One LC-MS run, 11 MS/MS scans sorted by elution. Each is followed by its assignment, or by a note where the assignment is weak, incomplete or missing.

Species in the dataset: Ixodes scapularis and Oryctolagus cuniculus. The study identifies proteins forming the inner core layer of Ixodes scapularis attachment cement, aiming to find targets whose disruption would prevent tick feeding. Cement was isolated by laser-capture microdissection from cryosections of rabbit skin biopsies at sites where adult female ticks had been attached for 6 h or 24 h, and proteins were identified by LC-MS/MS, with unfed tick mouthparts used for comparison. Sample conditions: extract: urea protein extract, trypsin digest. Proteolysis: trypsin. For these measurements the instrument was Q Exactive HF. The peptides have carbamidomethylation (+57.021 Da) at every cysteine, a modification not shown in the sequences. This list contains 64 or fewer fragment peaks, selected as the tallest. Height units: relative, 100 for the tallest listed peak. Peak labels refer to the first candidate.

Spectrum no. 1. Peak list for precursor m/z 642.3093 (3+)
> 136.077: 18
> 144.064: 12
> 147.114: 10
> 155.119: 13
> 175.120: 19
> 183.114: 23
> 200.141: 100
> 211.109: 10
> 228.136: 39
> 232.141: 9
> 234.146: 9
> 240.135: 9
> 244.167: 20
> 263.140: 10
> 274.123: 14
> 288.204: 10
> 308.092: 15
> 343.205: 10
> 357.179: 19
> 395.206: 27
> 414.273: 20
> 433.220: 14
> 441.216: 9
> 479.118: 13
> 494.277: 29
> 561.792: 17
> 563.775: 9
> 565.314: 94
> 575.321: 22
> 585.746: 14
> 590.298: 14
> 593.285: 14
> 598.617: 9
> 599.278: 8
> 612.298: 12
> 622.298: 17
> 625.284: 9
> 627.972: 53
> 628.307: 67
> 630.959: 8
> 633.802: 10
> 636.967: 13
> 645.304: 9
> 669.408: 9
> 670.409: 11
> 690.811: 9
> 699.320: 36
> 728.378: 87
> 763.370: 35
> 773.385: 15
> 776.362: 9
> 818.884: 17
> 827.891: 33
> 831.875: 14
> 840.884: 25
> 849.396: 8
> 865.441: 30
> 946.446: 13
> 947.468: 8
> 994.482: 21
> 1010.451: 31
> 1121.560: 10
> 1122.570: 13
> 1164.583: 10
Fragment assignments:
y1	175.120
y2	232.141
y3	395.206
y4	494.277
y5	565.314
y6	728.378
y7	865.441
y7++	433.220
y8	994.482
y9	1122.570
y9++	561.792
y11++	699.320
y13++	849.396
b2	228.136
b3	357.179
b9++	599.278
y11-NH3++	690.811
y12-NH3++	776.362
y13-NH3++	840.884
b2-NH3	211.109
a2	200.141
VY internal	263.140
immonium Y	136.077
Suggested sequence: NLEK(carb)CDKEHYAVYGR (fairly high, 85%)
PTMs: carbamylation on K4
Precursor mass error: +8.5 ppm
Matched intensity: 49%
Bonds covered: 12 of 14
Precursor neutral mass: 1923.906 Da

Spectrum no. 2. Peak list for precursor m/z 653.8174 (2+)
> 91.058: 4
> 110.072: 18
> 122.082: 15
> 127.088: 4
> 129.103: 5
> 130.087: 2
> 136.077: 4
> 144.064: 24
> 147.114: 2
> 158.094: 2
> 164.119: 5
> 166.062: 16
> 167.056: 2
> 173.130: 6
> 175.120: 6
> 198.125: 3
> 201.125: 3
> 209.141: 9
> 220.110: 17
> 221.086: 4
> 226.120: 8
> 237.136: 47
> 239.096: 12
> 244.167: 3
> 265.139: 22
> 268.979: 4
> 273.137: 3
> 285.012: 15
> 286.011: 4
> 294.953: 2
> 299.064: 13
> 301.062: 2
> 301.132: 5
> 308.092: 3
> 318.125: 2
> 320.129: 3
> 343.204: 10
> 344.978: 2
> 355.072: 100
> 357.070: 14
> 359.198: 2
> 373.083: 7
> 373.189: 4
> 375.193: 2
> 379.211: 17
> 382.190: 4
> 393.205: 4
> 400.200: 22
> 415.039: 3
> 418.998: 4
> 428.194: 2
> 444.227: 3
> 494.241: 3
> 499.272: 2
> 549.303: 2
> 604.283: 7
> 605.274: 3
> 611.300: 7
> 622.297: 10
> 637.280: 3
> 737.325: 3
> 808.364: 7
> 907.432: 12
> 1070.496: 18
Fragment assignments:
y1	175.120
y3	379.211
y4	494.241
y5	622.297
y6	737.325
y7	808.364
y8	907.432
y9	1070.496
y10++	604.283
b2	237.136
b3	400.200
b4	499.272
y1-NH3	158.094
y5-NH3	605.274
b3-H2O	382.190
a2	209.141
N(deam)GF internal	320.129
immonium H	110.072
immonium Y	136.077
Suggested sequence: VHYVADQN(deam)GFR (high, 99%)
PTMs: deamidation on N8
Precursor mass error: +7.7 ppm
Matched intensity: 34%
Bonds covered: 9 of 10
Precursor neutral mass: 1305.620 Da

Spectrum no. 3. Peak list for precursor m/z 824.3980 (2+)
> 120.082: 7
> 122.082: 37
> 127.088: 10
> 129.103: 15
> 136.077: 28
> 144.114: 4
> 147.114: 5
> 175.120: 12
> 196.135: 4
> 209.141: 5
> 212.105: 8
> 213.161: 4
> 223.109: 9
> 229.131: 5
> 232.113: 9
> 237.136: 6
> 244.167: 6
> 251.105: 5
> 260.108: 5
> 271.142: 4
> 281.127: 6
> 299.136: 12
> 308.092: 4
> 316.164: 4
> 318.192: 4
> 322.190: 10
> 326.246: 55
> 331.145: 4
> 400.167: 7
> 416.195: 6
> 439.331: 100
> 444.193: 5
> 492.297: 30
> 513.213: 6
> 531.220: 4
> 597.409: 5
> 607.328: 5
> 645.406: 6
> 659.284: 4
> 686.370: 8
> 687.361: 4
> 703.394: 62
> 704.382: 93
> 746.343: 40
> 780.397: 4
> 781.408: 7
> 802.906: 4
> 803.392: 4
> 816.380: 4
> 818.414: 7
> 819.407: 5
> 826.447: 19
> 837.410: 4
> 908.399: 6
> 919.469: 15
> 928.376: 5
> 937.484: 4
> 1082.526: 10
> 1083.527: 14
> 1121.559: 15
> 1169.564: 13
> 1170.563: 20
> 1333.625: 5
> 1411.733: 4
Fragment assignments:
y1	175.120
y2	322.190
y4	492.297
y6	703.394
y7	818.414
y8	919.469
y9	1082.526
y10	1169.564
b2	229.131
b3	316.164
y6-NH3	686.370
b2-NH3	212.105
b3-NH3	299.136
b8-NH3	928.376
b9-NH3++	513.213
a1	144.114
immonium F	120.082
immonium Y	136.077
y9 iso1	1083.527
Suggested sequence: K(carb)GSYSYTDPNGIFR (very low, 25%); else (carb)-KGSYSYTDPNGIFR (very low, 10%)
These differ only in where the modification sits.
Precursor neutral mass: 1646.781 Da

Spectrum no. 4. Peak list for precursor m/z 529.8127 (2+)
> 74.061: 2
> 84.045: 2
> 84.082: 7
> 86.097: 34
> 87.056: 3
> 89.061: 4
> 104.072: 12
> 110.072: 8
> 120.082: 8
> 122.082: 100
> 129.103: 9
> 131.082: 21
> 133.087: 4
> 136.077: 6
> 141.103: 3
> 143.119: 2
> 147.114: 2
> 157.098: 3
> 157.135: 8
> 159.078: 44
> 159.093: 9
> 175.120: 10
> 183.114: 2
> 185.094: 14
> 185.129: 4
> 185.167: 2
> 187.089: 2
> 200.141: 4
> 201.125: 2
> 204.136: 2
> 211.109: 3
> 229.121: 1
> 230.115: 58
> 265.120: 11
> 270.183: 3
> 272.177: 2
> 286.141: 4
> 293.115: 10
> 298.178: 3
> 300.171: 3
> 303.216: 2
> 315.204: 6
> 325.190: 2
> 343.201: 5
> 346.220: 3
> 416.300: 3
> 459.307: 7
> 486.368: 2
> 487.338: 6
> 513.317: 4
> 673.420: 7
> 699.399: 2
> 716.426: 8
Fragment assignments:
y1	175.120
y2	346.220
y3	459.307
y5	716.426
b2	159.078
b3	230.115
b4	343.201
y4-NH3	513.317
y5-NH3	699.399
b4-H2O	325.190
a2	131.082
a4	315.204
AL-CO internal	157.135
AL internal	185.129
LW-CO internal	272.177
LW internal	300.171
immonium L/I	86.097
immonium W	159.093
Suggested sequence: SAALWALK(carb)R (fairly high, 85%)
PTMs: carbamylation on K8
Precursor mass error: +7.2 ppm
Matched intensity: 47%
Bonds covered: 6 of 8
Precursor neutral mass: 1057.611 Da

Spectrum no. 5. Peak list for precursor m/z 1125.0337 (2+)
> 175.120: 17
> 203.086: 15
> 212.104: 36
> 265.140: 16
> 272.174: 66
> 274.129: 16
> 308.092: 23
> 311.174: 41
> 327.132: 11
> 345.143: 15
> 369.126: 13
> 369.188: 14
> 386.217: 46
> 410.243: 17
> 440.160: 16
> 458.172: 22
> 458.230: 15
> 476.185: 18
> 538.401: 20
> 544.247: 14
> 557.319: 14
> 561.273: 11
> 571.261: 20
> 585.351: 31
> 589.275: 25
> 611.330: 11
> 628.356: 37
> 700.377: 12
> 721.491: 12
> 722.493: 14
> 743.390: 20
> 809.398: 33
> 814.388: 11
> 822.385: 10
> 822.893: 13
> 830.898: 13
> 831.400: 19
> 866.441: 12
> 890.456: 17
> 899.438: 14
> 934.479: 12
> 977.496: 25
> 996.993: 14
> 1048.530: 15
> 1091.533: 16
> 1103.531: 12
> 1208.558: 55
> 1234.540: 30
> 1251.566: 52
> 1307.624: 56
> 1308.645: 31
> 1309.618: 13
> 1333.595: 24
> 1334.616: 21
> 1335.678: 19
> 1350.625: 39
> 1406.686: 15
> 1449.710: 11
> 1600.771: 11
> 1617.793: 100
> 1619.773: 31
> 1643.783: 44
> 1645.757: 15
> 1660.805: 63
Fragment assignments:
y1	175.120
y2	272.174
y3	386.217
y4	557.319
y5	628.356
y6	743.390
y7	890.456
y8	977.496
y9	1091.533
y10	1251.566
y11	1350.625
y12	1449.710
y14	1660.805
y14++	830.898
b2	203.086
b3	274.129
b5	476.185
b6	589.275
b9	899.438
y3-NH3	369.188
y5-NH3	611.330
y10-NH3	1234.540
y11-NH3	1333.595
y14-NH3	1643.783
y14-NH3++	822.385
b5-H2O	458.172
b6-H2O	571.261
a6	561.273
PN internal	212.104
PNV internal	311.174
AASD internal	345.143
PNVV internal	410.243
y14-NH3++ iso1	822.893
y14++ iso1	831.400
Suggested sequence: MAASDLPNVVCNSFDAK(carb)NPR (fairly high, 90%)
PTMs: carbamylation on K17
Precursor mass error: +7.3 ppm
Matched intensity: 56%
Bonds covered: 16 of 19
Precursor neutral mass: 2248.053 Da

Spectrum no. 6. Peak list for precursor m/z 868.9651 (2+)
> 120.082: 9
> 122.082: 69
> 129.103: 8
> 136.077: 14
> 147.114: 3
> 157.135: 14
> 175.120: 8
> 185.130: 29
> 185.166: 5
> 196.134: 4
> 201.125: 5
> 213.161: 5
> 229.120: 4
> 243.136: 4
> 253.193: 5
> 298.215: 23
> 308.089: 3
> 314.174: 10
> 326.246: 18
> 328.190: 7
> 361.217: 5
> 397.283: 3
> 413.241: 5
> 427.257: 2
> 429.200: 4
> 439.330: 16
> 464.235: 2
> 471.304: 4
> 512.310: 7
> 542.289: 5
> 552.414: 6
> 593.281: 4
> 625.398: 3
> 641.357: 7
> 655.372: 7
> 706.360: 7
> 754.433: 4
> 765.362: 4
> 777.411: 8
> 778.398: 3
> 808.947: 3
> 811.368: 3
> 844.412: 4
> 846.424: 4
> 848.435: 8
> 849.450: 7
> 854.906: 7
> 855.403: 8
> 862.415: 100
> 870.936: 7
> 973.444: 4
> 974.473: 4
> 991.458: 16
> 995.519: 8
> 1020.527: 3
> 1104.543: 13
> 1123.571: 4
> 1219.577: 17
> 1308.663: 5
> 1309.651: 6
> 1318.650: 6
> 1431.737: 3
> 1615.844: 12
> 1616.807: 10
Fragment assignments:
y1	147.114
y4	464.235
y5	593.281
y6	706.360
y7	777.411
y8	848.435
y9	995.519
y10	1123.571
y12	1308.663
b2	185.130
b3	314.174
b4	427.257
y1-H2O	129.103
a2	157.135
immonium F	120.082
Suggested sequence: LAELGQQFAALEDTTK via the M+2 peak (fairly high, 90%)
PTMs: none
Matched intensity: 20%
Bonds covered: 11 of 15
Precursor neutral mass: 1735.916 Da (M+2 peak)

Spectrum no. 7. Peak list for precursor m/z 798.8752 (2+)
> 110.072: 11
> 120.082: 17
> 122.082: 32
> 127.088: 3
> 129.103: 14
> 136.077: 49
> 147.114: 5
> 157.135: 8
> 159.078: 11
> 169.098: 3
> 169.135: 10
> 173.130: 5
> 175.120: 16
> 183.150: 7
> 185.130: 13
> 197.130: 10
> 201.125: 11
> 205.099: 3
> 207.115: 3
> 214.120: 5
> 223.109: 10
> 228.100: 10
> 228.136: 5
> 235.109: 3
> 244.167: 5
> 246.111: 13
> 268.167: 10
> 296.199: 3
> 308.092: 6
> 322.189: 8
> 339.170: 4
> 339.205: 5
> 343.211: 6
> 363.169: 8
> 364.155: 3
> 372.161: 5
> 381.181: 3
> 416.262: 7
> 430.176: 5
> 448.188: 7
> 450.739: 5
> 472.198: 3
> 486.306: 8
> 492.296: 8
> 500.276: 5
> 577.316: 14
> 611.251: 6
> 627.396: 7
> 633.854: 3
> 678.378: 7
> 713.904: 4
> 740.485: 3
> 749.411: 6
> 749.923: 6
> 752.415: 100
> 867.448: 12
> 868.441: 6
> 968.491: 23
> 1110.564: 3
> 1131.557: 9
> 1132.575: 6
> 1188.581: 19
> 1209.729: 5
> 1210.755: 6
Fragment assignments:
y1	175.120
y2	322.189
y4	492.296
y6	752.415
y7	867.448
y8	968.491
y9	1131.557
y10	1188.581
b2	159.078
b3	246.111
b3-H2O	228.100
b5-H2O	448.188
b6-H2O	611.251
immonium F	120.082
immonium Y	136.077
Suggested sequence: TGSYGYTDPYGLFR (medium, 75%)
Precursor neutral mass: 1595.736 Da

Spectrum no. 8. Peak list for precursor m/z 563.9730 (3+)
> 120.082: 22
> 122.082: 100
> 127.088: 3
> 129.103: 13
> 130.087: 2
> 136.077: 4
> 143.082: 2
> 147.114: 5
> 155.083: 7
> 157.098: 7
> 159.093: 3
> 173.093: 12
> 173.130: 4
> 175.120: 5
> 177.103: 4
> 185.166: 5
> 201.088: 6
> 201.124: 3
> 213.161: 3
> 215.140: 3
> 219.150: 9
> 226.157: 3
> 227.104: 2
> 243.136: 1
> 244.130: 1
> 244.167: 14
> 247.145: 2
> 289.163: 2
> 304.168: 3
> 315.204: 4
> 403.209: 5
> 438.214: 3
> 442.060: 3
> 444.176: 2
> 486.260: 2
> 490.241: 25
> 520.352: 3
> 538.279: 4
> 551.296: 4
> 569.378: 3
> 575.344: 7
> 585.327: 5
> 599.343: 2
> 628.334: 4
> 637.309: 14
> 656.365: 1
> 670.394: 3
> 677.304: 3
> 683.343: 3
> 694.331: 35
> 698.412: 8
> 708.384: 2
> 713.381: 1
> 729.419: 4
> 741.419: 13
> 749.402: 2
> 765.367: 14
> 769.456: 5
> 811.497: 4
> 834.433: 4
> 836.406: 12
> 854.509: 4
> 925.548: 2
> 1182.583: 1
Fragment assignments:
y1	175.120
y2	289.163
y3	403.209
y4	490.241
y5	637.309
y6	694.331
y7	765.367
y8	836.406
b1	157.098
b5	628.334
b6	741.419
b7	854.509
b8	925.548
y6-NH3	677.304
a1	129.103
DKEL internal	486.260
immonium F	120.082
Suggested sequence: (carb)-LVDKELIAAGFSNNR (low, 45%); else LVDK(carb)ELIAAGFSNNR (low, 40%)
These differ only in where the modification sits.
Precursor neutral mass: 1688.897 Da

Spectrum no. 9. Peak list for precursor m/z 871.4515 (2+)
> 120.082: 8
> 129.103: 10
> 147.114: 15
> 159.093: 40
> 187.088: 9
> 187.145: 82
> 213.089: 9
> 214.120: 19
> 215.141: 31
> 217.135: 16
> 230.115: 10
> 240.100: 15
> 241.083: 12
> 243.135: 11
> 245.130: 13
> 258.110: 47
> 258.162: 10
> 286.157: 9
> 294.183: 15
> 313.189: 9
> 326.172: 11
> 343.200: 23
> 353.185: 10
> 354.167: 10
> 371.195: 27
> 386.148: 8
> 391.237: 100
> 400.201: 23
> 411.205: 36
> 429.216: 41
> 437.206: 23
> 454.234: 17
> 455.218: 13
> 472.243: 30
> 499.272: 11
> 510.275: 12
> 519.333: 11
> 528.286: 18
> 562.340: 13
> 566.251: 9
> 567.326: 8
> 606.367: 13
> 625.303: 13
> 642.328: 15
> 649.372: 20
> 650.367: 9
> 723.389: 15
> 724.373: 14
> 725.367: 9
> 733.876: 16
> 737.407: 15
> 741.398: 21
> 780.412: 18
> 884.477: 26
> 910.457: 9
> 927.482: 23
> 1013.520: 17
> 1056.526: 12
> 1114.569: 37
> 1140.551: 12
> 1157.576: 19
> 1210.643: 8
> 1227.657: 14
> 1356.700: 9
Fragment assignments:
y1	147.114
y2	294.183
y3	391.237
y4	562.340
y5	649.372
y6	780.412
y7	927.482
y8	1056.526
y9	1157.576
b2	215.141
b3	343.200
b4	472.243
y1-H2O	129.103
y7-NH3	910.457
y9-NH3	1140.551
b3-NH3	326.172
b4-H2O	454.234
b4-NH3	455.218
a2	187.145
IQE-H2O internal	353.185
IQE internal	371.195
immonium F	120.082
Suggested sequence: TIQELTEFMSK(carb)PFK (fairly high, 85%)
PTMs: carbamylation on K11
Precursor mass error: +7.3 ppm
Matched intensity: 43%
Bonds covered: 12 of 13
Precursor neutral mass: 1740.888 Da

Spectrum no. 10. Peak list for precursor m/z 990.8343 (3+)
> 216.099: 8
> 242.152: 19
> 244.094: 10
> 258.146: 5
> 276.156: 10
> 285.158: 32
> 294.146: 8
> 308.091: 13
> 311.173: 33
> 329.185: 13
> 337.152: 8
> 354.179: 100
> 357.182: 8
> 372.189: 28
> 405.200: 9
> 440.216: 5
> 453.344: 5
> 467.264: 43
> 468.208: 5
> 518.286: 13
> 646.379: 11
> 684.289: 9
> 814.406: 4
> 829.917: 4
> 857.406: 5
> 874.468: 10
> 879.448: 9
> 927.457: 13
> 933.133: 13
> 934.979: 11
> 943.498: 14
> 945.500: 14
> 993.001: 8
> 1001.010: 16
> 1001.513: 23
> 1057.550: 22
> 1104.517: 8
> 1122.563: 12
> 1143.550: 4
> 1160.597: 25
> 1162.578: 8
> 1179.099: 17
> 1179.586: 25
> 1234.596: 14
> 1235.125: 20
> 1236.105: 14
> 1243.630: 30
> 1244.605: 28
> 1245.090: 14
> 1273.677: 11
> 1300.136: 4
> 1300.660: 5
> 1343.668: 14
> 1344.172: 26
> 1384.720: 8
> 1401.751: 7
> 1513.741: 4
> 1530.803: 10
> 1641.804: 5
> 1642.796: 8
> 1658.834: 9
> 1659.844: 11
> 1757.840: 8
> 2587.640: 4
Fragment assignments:
y2	276.156
y3	405.200
y4	518.286
y5	646.379
y7	874.468
y8	945.500
y10	1160.597
y11	1273.677
y12	1401.751
y13	1530.803
y14	1658.834
y14++	829.917
y15++	879.448
y16++	943.498
y17++	1001.010
y18++	1057.550
y20++	1179.099
y21++	1243.630
y22++	1300.136
y23++	1343.668
b2	285.158
b3	372.189
b7	857.406
y2-H2O	258.146
y10-NH3	1143.550
y12-NH3	1384.720
y13-NH3	1513.741
y14-NH3	1641.804
y16-NH3++	934.979
y21-H2O++	1234.596
b3-H2O	354.179
b4-H2O	467.264
QS internal	216.099
QL internal	242.152
EN internal	244.094
QSI-H2O internal	311.173
QSI internal	329.185
IEN internal	357.182
y17++ iso1	1001.513
y23++ iso1	1344.172
y14-NH3 iso1	1642.796
y14 iso1	1659.844
Suggested sequence: (carb)-IQSIENELDQVQEQLSQANNKLEEK (fairly high, 85%)
PTMs: carbamylation on the N-terminus
Precursor mass error: +7.8 ppm
Matched intensity: 74%
Bonds covered: 19 of 24
Precursor neutral mass: 2969.481 Da

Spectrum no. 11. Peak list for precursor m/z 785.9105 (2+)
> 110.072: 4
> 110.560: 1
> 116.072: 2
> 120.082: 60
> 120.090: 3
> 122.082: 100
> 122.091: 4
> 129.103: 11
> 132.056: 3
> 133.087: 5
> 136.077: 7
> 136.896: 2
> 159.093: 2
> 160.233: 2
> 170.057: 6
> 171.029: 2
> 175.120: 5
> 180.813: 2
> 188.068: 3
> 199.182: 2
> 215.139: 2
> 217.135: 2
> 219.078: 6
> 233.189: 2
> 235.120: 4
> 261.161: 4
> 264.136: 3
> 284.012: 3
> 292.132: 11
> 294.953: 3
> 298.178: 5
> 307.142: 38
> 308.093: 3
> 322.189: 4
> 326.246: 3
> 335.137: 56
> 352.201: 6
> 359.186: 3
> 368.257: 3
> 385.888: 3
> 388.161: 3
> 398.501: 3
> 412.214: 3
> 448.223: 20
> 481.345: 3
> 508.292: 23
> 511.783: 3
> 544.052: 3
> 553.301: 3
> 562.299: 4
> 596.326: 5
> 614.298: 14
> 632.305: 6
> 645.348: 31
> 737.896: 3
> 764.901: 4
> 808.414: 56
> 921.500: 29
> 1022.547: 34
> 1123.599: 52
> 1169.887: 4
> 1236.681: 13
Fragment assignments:
y1	175.120
y2	322.189
y4	508.292
y5	645.348
y6	808.414
y7	921.500
y8	1022.547
y8++	511.783
y9	1123.599
y9++	562.299
y10	1236.681
b2	188.068
b3	335.137
b4	448.223
y9-H2O++	553.301
b2-H2O	170.057
b6-H2O	632.305
a3	307.142
LT internal	215.139
FL internal	261.161
YHS internal	388.161
immonium H	110.072
immonium F	120.082
immonium Y	136.077
Suggested sequence: (carb)-SGFLTTLYHSVFR (fairly high, 85%)
PTMs: carbamylation on the N-terminus
Precursor mass error: +7.9 ppm
Matched intensity: 66%
Bonds covered: 10 of 12
Precursor neutral mass: 1569.806 Da